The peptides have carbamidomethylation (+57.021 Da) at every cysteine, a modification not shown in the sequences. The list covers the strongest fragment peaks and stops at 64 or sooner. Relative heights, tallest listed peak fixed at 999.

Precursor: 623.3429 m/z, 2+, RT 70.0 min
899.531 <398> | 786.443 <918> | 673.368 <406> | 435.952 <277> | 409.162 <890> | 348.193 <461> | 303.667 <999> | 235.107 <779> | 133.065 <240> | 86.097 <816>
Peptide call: EKMAAVRIGDR 60%
Annotated peaks: 786.443 b7 | 899.531 b8 | 86.097 L/I immonium

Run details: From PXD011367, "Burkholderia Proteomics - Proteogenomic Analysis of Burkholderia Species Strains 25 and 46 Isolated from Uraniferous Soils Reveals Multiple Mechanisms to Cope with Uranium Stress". Source organism: Burkholderia sp. H5.7(2011). Peptides were produced with trypsin as the protease. Acquisition instrument: Q Exactive.